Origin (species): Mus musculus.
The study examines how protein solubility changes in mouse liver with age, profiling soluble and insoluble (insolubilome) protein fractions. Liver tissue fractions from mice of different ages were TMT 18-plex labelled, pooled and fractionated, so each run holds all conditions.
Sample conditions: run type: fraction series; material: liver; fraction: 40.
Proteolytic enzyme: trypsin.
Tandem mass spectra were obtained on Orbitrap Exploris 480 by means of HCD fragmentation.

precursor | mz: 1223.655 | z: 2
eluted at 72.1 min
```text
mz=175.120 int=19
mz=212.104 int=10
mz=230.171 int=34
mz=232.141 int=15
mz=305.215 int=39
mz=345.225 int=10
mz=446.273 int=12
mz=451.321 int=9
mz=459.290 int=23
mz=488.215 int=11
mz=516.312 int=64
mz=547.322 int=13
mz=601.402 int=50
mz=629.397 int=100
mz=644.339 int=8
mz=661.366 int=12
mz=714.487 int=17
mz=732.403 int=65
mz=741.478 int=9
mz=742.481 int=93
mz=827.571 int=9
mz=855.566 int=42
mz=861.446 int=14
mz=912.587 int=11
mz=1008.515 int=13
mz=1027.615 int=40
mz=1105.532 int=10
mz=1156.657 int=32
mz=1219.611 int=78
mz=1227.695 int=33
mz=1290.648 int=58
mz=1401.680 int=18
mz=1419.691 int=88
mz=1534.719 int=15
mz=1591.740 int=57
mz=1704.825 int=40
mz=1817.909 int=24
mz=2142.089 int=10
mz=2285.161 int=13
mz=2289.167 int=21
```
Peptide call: [TMTpro]-PGGLLLGDEAPNFEANTTIGR
Chance of being right: 99%
Modifications: a TMTpro tag on the N-terminus | Elemental formula: C101[13C]7H173N27[15N]2O35 | Explained intensity: 92% | Bonds covered: 18 of 20 | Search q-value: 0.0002 | Species: Mus musculus | Neutral mass: 2445.295 Da | Order not fixed by the main ion series: P1-G2, P11-N12
Ions assigned: 175.120: y1, 212.104: internal-PN, 232.141: y2, 305.215: whole tag, 345.225: y3, 446.273: y4, 459.290: b2, 488.215: internal-PNFE, 516.312: b3, 547.322: y5, 601.402: a4, 629.397: b4, 644.339: y6-NH3, 661.366: y6, 714.487: a5, 732.403: y7, 742.481: b5, 827.571: a6, 855.566: b6, 861.446: y8, 912.587: b7, 1008.515: y9, 1027.615: b8, 1105.532: y10-NH3, 1156.657: b9, 1219.611: y11, 1227.695: b10, 1290.648: y12, 1401.680: y13-H2O, 1419.691: y13, 1534.719: y14, 1591.740: y15, 1704.825: y16, 1817.909: y17